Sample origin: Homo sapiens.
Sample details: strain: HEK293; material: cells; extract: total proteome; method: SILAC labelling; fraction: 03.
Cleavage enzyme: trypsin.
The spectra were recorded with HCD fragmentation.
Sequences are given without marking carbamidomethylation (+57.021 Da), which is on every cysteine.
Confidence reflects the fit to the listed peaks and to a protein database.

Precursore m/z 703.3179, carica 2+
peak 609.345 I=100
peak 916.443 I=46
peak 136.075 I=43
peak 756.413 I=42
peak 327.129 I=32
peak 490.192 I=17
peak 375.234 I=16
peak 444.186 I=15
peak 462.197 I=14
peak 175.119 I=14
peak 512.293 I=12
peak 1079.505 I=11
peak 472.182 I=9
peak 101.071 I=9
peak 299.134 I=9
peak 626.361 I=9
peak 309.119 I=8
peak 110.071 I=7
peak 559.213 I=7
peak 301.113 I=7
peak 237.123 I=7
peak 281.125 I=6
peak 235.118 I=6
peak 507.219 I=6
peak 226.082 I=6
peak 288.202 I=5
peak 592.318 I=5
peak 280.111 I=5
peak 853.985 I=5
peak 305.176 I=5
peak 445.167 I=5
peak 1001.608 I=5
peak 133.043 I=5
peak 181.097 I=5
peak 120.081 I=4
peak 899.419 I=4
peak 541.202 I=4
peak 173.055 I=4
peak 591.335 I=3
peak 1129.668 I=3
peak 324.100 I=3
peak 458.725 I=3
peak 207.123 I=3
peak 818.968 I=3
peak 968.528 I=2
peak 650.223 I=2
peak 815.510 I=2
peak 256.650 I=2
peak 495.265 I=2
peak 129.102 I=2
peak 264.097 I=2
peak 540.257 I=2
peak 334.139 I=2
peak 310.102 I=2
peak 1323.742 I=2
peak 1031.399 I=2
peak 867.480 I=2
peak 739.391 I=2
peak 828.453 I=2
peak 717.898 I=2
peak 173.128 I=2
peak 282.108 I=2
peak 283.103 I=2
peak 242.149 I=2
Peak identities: [(175.119, "y1"), (288.202, "y2"), (375.234, "y3"), (512.293, "y4"), (609.345, "y5"), (305.176, "y5^2"), (756.413, "y6"), (916.443, "y7"), (458.725, "y7^2"), (1079.505, "y8"), (540.257, "y8^2"), (226.082, "b2"), (327.129, "b3"), (490.192, "b4"), (650.223, "b5"), (1031.399, "b8"), (495.265, "y4-NH3"), (591.335, "y5-H2O"), (592.318, "y5-NH3"), (739.391, "y6-NH3"), (899.419, "y7-NH3"), (309.119, "b3-H2O"), (310.102, "b3-NH3"), (472.182, "b4-H2O"), (299.134, "a3"), (462.197, "a4"), (207.123, "PH-CO internal"), (235.118, "PH internal"), (324.100, "YC internal"), (101.071, "imm. Q"), (110.071, "imm. H"), (120.081, "imm. F"), (133.043, "imm. C(cam)"), (136.075, "imm. Y")]
Hits:
  [-17.0265]-QNTYCFPHSLR: high, 99%
Mods: cyclisation to pyroglutamate on the N-terminus
Theoretical neutral mass: 1404.6245 Da
Error: -2.3 ppm
Backbone bonds with an ion: 9 of 10
Protein match: GTPase-activating protein and VPS9 domain-containing protein 1 (GAPVD1, Q14C86)
Position in protein: 271-281
Organism: Homo sapiens
Neutral mass: 1404.621 Da
Order not fixed by the main ion series: Q1-N2